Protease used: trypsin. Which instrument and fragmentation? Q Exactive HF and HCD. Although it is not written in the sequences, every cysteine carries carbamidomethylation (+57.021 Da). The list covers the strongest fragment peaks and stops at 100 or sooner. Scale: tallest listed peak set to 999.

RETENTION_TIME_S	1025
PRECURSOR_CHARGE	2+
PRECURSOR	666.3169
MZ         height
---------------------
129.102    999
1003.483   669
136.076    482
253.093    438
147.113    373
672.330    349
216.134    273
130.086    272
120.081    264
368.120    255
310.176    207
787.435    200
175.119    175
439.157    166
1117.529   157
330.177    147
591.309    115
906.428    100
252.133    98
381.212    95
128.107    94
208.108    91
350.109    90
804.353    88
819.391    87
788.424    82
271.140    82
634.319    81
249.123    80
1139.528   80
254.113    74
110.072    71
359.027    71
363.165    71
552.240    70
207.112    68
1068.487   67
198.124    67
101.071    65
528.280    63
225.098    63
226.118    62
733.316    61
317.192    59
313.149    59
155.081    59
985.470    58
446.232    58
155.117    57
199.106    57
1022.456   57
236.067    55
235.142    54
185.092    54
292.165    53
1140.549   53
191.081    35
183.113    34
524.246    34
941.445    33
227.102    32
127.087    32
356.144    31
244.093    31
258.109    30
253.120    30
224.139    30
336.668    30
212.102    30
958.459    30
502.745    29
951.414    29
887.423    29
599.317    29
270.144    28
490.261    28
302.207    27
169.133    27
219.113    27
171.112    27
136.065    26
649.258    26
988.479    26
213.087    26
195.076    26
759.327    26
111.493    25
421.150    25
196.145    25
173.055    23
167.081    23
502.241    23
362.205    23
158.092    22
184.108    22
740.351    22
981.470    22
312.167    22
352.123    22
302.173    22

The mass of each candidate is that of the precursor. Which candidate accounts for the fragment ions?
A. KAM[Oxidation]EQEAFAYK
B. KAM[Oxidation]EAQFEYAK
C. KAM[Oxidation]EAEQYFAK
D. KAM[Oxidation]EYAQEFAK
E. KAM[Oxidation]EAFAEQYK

Option A, KAM[Oxidation]EQEAFAYK. Match counts for b and y ions: 9 for A, 4 for B, 4 for C, 2 for D and 4 for E.

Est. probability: 99%
Peak identities:
* 101.07 = imm Q
* 120.08 = imm F
* 129.10 = y1-H2O
* 130.09 = y1-NH3
* 136.08 = imm Y
* 147.11 = y1
* 183.11 = b2-NH3
* 292.17 = y2-H2O
* 310.18 = y2
* 381.21 = y3
* 528.28 = y4
* 599.32 = y5
* 634.32 = precursor-CH4SO 2+
* 733.32 = b6
* 740.35 = b7-CH4SO
* 804.35 = b7
* 887.42 = b8-CH4SO
* 951.41 = b8
* 958.46 = b9-CH4SO
* 1022.46 = b9
* 1139.53 = y10-CH4SO